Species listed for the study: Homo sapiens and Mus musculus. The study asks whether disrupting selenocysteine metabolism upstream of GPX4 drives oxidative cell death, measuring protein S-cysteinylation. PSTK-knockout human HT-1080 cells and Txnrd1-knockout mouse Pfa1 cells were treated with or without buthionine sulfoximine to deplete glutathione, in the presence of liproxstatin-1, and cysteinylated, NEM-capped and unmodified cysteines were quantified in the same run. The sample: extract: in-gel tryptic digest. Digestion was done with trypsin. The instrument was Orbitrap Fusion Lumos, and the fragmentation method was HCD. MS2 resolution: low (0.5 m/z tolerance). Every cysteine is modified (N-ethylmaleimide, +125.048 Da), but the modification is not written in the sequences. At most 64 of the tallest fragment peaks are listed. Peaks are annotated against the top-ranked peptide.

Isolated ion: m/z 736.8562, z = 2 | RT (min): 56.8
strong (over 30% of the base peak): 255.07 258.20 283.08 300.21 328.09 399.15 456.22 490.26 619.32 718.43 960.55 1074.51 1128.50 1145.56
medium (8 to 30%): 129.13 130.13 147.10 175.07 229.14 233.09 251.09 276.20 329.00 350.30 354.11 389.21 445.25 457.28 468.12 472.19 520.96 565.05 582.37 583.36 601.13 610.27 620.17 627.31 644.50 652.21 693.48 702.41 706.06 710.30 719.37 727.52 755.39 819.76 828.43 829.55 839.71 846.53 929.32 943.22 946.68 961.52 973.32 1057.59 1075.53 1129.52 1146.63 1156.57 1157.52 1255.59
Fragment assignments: 147.10 -> y1+ +K, 276.20 -> y2+ +E, 389.21 -> y3+ +L, 490.26 -> y4+ +T, 619.32 -> y5+ +E, 718.43 -> y6+ +V, 846.53 -> y7+ +Q, 960.55 -> y8+ +N, 1074.51 -> y9+ +N, 1145.56 -> y10+ +A, 328.09 -> b2+ +CV, 399.15 -> b3+ +A, 627.31 -> b5+ +NN, 755.39 -> b6+ +Q, 129.13 -> y1-H2O+, 828.43 -> y7-H2O+, 1128.50 -> y10-NH3+, 610.27 -> b5-NH3+, 300.21 -> a2+, 620.17 -> y5+ M+1, 719.37 -> y6+ M+1, 961.52 -> y8+ M+1, 1075.53 -> y9+ M+1, 1129.52 -> y10-NH3+ M+1, 1146.63 -> y10+ M+1
Call: CVANNQVETLEK
Chance of being right: 0.99
Molecular formula: C61H101N17O23S; Error: +0.1 ppm; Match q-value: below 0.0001; From protein: Leucine-rich PPR motif-containing protein, mitochondrial (LRPPRC, P42704); Position in protein: 930-941; Measured neutral mass: 1471.698 Da